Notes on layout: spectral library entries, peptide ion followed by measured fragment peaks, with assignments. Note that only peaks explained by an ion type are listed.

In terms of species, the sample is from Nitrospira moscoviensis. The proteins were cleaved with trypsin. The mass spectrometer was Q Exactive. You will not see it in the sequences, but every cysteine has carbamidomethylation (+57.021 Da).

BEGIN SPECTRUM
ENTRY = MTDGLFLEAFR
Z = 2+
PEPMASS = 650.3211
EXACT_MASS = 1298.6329
102.055 = 7 <imm. E>; 104.053 = 100 <imm. M>; 112.087 = 8 <imm. R-NH3>; 120.080 = 54 <imm. F>; 158.091 = 8 <y1-NH3>; 175.118 = 49 <y1>; 205.100 = 62 <a2>; 215.084 = 13 <b2-H2O>
217.081 = 6 <internal TD>; 233.095 = 27 <b2>; 233.164 = 7 <internal LF-CO>; 261.158 = 11 <internal LF>; 274.102 = 20 <internal TDG>; 286.138 = 12 <internal DGL>; 305.160 = 9 <y2-NH3>; 314.168 = 6 <internal LEA>
322.186 = 10 <y2>; 376.195 = 7 <y3-NH3>; 393.222 = 30 <y3>; 405.140 = 10 <b4>; 522.268 = 20 <y4>; 635.348 = 36 <y5>; 782.417 = 77 <y6>; 895.488 = 8 <y7>
952.519 = 43 <y8>; 1067.543 = 45 <y9>; 1168.578 = 12 <y10>
END SPECTRUM
Confidence: confident

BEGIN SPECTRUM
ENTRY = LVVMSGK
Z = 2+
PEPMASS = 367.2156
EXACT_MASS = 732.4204
72.081 = 38 <imm. V>; 84.081 = 7 <imm. K-NH3>; 86.097 = 100 <imm. L/I>; 104.053 = 24 <imm. M>; 129.101 = 12 <y1-H2O>; 130.086 = 4 <y1-NH3>; 147.112 = 8 <y1>; 185.164 = 53 <a2>
203.120 = 6 <internal VM-CO>; 204.134 = 13 <y2>; 213.158 = 11 <b2>; 231.115 = 4 <internal VM>; 291.164 = 31 <y3>; 422.203 = 13 <y4>; 521.273 = 17 <y5>; 620.336 = 4 <y6>
END SPECTRUM
Confidence: confident